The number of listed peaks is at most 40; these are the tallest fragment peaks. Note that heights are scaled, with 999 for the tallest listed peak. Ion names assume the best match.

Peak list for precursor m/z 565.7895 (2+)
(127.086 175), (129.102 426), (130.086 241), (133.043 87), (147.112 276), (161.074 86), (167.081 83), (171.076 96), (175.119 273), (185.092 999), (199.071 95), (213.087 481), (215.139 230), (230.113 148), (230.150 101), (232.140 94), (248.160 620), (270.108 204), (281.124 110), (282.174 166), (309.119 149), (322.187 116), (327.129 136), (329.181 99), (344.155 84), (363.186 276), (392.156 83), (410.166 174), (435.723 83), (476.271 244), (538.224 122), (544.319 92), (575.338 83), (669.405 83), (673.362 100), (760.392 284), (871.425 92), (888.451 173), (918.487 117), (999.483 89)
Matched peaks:
- 129.102: y1-H2O
- 130.086: y1-NH3
- 147.112: y1
- 185.092: a2
- 213.087: b2
- 230.113: internal TQ
- 230.150: y2-H2O
- 248.160: y2
- 270.108: b3
- 309.119: b4-H2O
- 327.129: b4
- 329.181: internal TQV
- 344.155: internal GGTQ
- 363.186: y3
- 410.166: b5-H2O
- 476.271: y4
- 538.224: b6-H2O
- 575.338: y5
- 918.487: y9
Leading candidate: (+26.02)-ADGGTQVIDTK [90%]
Modified residues: an acetaldehyde adduct on the N-terminus
Cleavages seen: 8 of 10
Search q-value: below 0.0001
Protein match: Dihydrolipoyl dehydrogenase, mitochondrial (DLD, P09622)
Residues: 167-177

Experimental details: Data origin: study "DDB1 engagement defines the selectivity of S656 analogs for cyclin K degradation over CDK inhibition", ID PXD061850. The sample was obtained from Homo sapiens. Conditions of this sample: strain: OCI-AML5; material: cells. Digestion enzyme: trypsin. Measured on Q Exactive HF (HCD).